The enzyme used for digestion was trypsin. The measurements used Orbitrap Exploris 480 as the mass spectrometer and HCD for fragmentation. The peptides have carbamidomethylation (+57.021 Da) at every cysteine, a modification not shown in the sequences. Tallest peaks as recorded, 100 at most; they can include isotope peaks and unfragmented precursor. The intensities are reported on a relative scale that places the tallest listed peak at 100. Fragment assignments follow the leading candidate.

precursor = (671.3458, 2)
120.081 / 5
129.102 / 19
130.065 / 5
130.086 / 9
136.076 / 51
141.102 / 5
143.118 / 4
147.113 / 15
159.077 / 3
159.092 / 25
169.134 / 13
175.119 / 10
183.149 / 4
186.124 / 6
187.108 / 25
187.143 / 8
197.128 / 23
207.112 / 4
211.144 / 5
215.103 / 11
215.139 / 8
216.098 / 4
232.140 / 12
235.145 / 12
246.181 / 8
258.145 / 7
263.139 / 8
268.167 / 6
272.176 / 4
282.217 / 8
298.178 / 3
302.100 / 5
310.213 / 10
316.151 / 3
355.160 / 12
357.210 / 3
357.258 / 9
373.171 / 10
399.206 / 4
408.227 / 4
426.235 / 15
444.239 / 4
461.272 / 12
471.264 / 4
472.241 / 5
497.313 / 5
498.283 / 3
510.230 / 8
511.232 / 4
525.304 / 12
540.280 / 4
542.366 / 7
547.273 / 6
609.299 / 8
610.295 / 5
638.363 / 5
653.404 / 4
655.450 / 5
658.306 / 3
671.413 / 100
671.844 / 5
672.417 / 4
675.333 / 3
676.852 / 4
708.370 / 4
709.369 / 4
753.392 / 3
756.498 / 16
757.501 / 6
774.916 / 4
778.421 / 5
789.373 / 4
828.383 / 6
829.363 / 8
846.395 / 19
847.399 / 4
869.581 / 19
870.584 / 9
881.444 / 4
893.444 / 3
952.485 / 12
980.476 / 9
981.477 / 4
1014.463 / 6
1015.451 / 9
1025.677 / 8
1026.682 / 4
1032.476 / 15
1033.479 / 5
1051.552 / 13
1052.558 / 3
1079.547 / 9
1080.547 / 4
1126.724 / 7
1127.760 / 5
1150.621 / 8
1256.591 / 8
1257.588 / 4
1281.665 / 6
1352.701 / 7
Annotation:
m/z 129.102: y1-H2O
m/z 130.086: y1-NH3
m/z 147.113: y1
m/z 159.092: Imm-W
m/z 169.134: a2
m/z 197.128: b2
m/z 246.181: y2
m/z 282.217: a3
m/z 302.100: int GDE
m/z 310.213: b3
m/z 357.210: y3-H2O
m/z 472.241: y4-H2O
m/z 547.273: y5
m/z 658.306: y6-NH3
m/z 675.333: y6
m/z 789.373: y7
m/z 828.383: y8-H2O
m/z 829.363: y8-NH3
m/z 846.395: y8
m/z 847.399: y8 isotope
m/z 1014.463: y9-H2O
m/z 1015.451: y9-NH3
m/z 1032.476: y9
m/z 1033.479: y9 isotope
Sequence: LT[-18.0106]LWGNQGDEVK
Estimated confidence: 0.65